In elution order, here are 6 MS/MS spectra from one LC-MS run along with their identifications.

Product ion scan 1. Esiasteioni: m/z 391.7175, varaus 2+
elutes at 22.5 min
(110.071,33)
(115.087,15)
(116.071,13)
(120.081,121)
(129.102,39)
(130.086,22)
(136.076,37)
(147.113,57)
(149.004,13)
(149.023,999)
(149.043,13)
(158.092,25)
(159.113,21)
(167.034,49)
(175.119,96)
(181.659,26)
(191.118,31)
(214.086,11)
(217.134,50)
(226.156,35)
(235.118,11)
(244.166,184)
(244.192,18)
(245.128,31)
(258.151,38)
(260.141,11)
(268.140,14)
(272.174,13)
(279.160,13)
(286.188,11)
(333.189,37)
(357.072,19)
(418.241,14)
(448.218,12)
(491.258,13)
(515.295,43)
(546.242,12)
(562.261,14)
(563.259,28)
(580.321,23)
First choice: (-17.03)-QRPGSVR (confidence 0.90)
Observed mass: 781.420 Da
Annotation:
m/z 175.119: y1 +R
m/z 418.241: y4 +GSV
m/z 515.295: y5 +P
m/z 258.151: y5^2
m/z 268.140: b2 +(-17.03)-QR
m/z 158.092: y1-17

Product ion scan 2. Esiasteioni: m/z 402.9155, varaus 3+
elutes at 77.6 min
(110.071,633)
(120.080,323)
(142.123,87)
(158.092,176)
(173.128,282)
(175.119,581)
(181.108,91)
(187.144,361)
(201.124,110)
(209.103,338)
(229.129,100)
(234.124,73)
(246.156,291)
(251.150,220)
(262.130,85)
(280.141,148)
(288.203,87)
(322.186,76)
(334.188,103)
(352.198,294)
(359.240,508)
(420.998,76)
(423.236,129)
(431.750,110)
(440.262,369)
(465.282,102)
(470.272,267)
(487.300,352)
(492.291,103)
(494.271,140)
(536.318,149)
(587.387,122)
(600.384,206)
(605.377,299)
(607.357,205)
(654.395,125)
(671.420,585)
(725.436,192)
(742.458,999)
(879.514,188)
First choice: ITLHAALQLAR (confidence 0.99)
Observed mass: 1205.725 Da
Annotation:
m/z 175.119: y1 +R
m/z 246.156: y2 +A
m/z 359.240: y3 +L
m/z 487.300: y4 +Q
m/z 600.384: y5 +L
m/z 671.420: y6 +A
m/z 742.458: y7 +A
m/z 879.514: y8 +H
m/z 440.262: y8^2
m/z 465.282: b4
m/z 536.318: b5 +A
m/z 607.357: b6 +A
m/z 158.092: y1-17
m/z 229.129: y2-17
m/z 470.272: y4-17
m/z 654.395: y6-17
m/z 725.436: y7-17
m/z 431.750: y8-17^2
m/z 187.144: a2
m/z 181.108: internal HA-28
m/z 209.103: internal HA
m/z 251.150: internal LH
m/z 280.141: internal HAA
m/z 322.186: internal LHA
m/z 334.188: internal TLH-18
m/z 352.198: internal TLH
m/z 423.236: internal TLHA
m/z 110.071: imm H

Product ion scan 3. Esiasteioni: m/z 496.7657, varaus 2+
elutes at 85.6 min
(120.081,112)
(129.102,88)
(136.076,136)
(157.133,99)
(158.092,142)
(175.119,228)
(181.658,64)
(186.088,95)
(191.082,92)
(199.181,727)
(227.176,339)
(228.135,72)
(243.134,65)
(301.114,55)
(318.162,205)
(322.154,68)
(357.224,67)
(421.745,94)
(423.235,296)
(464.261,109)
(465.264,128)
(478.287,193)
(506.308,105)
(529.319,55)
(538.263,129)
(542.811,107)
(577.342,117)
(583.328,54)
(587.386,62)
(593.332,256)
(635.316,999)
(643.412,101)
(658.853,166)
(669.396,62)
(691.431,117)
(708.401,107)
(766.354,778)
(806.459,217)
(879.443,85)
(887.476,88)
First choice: LIMPDFTR (confidence 0.99)
Observed mass: 991.517 Da
Annotation:
m/z 175.119: y1 +R
m/z 423.235: y3 +FT
m/z 538.263: y4 +D
m/z 635.316: y5 +P
m/z 318.162: y5^2
m/z 766.354: y6 +M
m/z 879.443: y7 +I
m/z 227.176: b2 +LI
m/z 158.092: y1-17
m/z 199.181: a2
m/z 120.081: imm F

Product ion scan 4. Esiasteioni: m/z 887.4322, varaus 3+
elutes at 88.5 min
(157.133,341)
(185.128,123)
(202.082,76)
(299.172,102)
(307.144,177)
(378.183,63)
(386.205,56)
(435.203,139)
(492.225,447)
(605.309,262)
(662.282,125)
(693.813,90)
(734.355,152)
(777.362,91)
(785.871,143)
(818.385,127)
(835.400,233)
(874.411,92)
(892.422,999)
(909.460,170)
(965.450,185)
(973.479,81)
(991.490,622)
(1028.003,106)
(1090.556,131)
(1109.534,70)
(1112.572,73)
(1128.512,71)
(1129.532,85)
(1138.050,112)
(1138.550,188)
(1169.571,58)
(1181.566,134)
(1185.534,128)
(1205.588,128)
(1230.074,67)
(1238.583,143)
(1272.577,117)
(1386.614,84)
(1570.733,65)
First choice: ALNSGYFRPYTNADVVGTEIGGAC(+57.02)K (confidence 0.99)
Observed mass: 2659.275 Da
Annotation:
m/z 307.144: y2 +C(+57.02)K
m/z 378.183: y3 +A
m/z 435.203: y4 +G
m/z 492.225: y5 +G
m/z 605.309: y6 +I
m/z 734.355: y7 +E
m/z 835.400: y8 +T
m/z 892.422: y9 +G
m/z 991.490: y10 +V
m/z 1090.556: y11 +V
m/z 1205.588: y12 +D
m/z 1028.003: y19^2
m/z 1109.534: y20^2 +Y
m/z 1138.050: y21^2 +G
m/z 1181.566: y22^2 +S
m/z 1238.583: y23^2 +N
m/z 185.128: b2 +AL
m/z 299.172: b3 +N
m/z 386.205: b4 +S
m/z 909.460: b8
m/z 1169.571: b10 +PY
m/z 1570.733: b14
m/z 785.871: b14^2
m/z 874.411: y9-18
m/z 973.479: y10-18
m/z 1129.532: y21-17^2
m/z 1230.074: y23-17^2
m/z 777.362: b14-17^2
m/z 157.133: a2
m/z 202.082: internal NS
m/z 662.282: internal PYTNAD
m/z 1138.550: y21^2+i

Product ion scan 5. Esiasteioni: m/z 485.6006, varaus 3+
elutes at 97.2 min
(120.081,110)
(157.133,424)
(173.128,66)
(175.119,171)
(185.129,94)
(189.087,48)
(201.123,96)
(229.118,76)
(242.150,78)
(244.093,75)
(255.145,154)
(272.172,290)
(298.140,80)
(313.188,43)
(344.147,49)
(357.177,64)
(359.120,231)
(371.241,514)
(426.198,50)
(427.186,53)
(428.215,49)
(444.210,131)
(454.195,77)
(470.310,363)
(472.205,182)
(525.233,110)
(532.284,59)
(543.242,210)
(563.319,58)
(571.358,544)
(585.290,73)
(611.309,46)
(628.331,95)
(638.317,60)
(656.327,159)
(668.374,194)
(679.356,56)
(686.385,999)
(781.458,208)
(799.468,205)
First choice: ALGADDIIDTVVPR (confidence 0.99)
Observed mass: 1453.780 Da
Annotation:
m/z 175.119: y1 +R
m/z 272.172: y2 +P
m/z 371.241: y3 +V
m/z 470.310: y4 +V
m/z 571.358: y5 +T
m/z 686.385: y6 +D
m/z 799.468: y7 +I
m/z 185.129: b2 +AL
m/z 242.150: b3 +G
m/z 313.188: b4 +A
m/z 428.215: b5 +D
m/z 543.242: b6 +D
m/z 656.327: b7 +I
m/z 255.145: y2-17
m/z 668.374: y6-18
m/z 781.458: y7-18
m/z 525.233: b6-18
m/z 638.317: b7-18
m/z 157.133: a2
m/z 628.331: a7
m/z 173.128: internal TV-28
m/z 201.123: internal TV
m/z 229.118: internal DI
m/z 244.093: internal GAD
m/z 344.147: internal DDI
m/z 357.177: internal LGAD
m/z 359.120: internal GADD

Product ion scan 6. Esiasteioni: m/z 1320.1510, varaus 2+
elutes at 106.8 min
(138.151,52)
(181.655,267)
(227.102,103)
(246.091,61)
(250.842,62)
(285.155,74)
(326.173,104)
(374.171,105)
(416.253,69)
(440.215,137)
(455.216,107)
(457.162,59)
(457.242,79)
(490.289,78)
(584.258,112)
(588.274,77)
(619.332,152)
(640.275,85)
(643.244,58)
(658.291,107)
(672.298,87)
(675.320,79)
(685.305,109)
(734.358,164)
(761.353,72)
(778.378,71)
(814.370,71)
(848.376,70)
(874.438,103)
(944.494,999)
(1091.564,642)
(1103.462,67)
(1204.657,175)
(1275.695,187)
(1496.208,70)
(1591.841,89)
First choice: ATLGNMSPEFGSTAAIFPIDEETIK (confidence 0.90)
Observed mass: 2638.287 Da
Annotation:
m/z 490.289: y4
m/z 619.332: y5 +E
m/z 734.358: y6 +D
m/z 944.494: y8 +PI
m/z 1091.564: y9 +F
m/z 1204.657: y10 +I
m/z 1275.695: y11 +A
m/z 1591.841: y15
m/z 457.242: b5
m/z 588.274: b6 +M
m/z 675.320: b7 +S
m/z 440.215: b5-17
m/z 658.291: b7-17
m/z 227.102: internal PE
m/z 246.091: internal NM
m/z 285.155: internal LGN
m/z 326.173: internal PID
m/z 374.171: internal PEF
m/z 455.216: internal PIDE
m/z 584.258: internal PIDEE
m/z 685.305: internal PIDEET

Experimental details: Sampled organism(s): Mycobacterium tuberculosis H37Rv. Digestion: trypsin. Which instrument? Orbitrap Eclipse.